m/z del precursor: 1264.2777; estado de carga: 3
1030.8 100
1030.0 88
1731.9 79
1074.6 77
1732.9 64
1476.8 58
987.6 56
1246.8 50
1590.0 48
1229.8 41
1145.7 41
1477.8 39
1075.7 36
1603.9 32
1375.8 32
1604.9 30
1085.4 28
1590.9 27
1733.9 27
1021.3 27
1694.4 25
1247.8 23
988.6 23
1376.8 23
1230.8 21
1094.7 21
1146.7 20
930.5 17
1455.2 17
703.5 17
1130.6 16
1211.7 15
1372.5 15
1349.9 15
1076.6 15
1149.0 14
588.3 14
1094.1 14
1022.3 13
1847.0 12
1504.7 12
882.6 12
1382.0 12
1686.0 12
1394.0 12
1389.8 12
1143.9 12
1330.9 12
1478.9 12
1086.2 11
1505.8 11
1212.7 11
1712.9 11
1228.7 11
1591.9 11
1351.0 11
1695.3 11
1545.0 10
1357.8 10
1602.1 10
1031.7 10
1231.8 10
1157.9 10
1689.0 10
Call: FYKENSLFTVC(+57.02)DVQPDGTVLTETASGNLDAIQEK picked at isotope +1 [high, 85%]
Share of listed intensity explained: 74%
Protein's organism: Chlamydomonas reinhardtii
Matched peaks: 588.3 y5, 703.5 y6, 987.6 y9, 1074.6 y10, 1145.7 y11, 1246.8 y12, 1375.8 y13, 1476.8 y14, 1590.0 y15, 1689.0 y16, 1847.0 y18, 1030.0 y20++, 1094.1 y21++, 1143.9 y22++, 1330.9 y25++, 1455.2 y27++, 882.6 b7, 1130.6 b9, 1229.8 b10, 1389.8 b11, 1504.7 b12, 1603.9 b13, 1731.9 b14, 1157.9 b20++, 1602.1 b29++, 1228.7 y12-H2O, 1357.8 y13-H2O, 1021.3 y20-H2O++, 1211.7 b10-H2O, 1349.9 b24-H2O++, 988.6 y9 isotope, 1075.7 y10 isotope, 1146.7 y11 isotope, 1230.8 b10 isotope, 1247.8 y12 isotope, 1376.8 y13 isotope, 1477.8 y14 isotope, 1505.8 b12 isotope, 1590.9 y15 isotope, 1604.9 b13 isotope, 1732.9 b14 isotope

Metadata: Organism(s): Chlamydomonas reinhardtii. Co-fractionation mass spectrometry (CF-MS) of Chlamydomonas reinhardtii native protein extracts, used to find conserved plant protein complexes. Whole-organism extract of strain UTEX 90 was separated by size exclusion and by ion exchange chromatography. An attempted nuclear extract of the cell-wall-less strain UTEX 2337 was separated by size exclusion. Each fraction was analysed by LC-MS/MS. Conditions of this sample: run type: fraction series; strain: UTEX 2337 (cell wall-less); material: whole cells; extract: nuclear extract (CelLytic PN kit); method: size exclusion fractionation (BioSep-SEC-s4000), Orbitrap Fusion; fraction: 27. The protease used was trypsin. Fragment tolerance: 0.5 m/z.